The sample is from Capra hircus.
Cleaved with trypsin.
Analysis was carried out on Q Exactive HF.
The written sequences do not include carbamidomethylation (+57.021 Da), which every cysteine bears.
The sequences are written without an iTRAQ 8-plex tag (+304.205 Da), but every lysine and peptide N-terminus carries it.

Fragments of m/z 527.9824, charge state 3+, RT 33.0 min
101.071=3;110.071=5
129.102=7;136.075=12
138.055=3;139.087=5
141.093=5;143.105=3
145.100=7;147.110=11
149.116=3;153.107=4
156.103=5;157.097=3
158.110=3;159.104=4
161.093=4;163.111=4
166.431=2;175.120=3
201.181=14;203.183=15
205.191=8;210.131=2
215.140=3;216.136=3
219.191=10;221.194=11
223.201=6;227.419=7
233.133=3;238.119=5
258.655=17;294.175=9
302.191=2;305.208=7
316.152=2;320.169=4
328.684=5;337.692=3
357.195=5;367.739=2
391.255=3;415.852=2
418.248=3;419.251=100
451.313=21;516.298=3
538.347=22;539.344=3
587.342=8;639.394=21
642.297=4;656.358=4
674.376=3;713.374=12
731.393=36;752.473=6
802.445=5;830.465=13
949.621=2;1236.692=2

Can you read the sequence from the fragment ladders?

The precursor m/z of 527.9824 at charge 3+ translates to a neutral mass of 1580.925 Da.

From the C-terminus, the y series, with water plus one proton (19.018) as its origin:
y1 451.313: +432.295 = K(+304.21)
y2 538.347: +87.034 = S
y3 639.394: +101.047 = T
y4 752.473: +113.079 = L/I
Mass difference, last y ion to MH+: 829.46 = residues not identified by this step

b ladder, starting at 1.007 for a proton, read from the N-terminus:
b1 419.251: +418.244 = N with the terminal +304.21
b2 516.298: +97.047 = P
b3 587.342: +71.044 = A
b4 674.376: +87.034 = S
b5 731.393: +57.017 = G
b6 830.465: +99.072 = V

Answer: the peptide is NPASGVLTSK, with calculated mass 1580.935 Da. The ladders do not distinguish L from I.

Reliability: confident
Annotated peaks:
b(1): 419.251
b(5): 731.393
y(2): 538.347
y(1): 451.313
y(3): 639.394
b(6): 830.465
b(5)-H2O: 713.374
b(3): 587.342
int GV-CO: 129.102
y(4): 752.473
b(4)-H2O: 656.358
int LT: 215.140
b(4): 674.376
int GV: 157.097
b(2): 516.298
a(1): 391.255
y(4)-H2O^2: 367.739